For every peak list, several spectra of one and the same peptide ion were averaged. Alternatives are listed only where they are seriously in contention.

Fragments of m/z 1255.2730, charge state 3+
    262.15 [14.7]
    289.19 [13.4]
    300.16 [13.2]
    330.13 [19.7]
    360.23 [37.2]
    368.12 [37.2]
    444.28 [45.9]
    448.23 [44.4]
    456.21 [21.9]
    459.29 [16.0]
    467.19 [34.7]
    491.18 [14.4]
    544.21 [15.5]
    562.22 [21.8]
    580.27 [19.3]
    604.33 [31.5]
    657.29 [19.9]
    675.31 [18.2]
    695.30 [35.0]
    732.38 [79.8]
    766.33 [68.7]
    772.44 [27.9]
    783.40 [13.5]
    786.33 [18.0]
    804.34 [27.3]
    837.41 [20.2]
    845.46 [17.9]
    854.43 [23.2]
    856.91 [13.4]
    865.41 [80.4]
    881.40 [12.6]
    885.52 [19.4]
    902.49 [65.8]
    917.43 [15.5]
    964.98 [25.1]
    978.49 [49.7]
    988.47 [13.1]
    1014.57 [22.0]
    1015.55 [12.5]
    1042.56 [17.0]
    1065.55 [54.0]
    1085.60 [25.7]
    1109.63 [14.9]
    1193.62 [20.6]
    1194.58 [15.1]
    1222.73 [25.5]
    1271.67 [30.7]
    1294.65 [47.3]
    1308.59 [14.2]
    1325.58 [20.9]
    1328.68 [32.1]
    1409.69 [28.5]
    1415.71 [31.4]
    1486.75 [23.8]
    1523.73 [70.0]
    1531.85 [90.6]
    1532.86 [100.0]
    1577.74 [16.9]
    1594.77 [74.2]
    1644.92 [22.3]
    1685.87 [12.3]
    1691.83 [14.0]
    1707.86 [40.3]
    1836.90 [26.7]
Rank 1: NVAGNDYFQTTNPATGEVLADVASGGEAEINQAVAAAK (prob. 90%)
Formula: C160H251N45O60
Calculated mass: 3762.7973 Da
Intensity explained: 19%
Order taken from the database: N1-N5, D6-F8, Q9-N12, P13-V22, G26-E27, N31-A33, A36-K38
Ions assigned:
y4	360.23
y14	1328.68
y15	1415.71
y13	1271.67
y8	772.44
y11	1085.60
y16	1486.75
y10	1014.57
b5	456.21
b12	1325.58
EAE internal	330.13
y9	885.52
y5	459.29
b12-17	1308.59
y3	289.19
LAD internal	300.16
b8	881.40

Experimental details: Sample: Escherichia coli. The peptide ions were fragmented by HCD.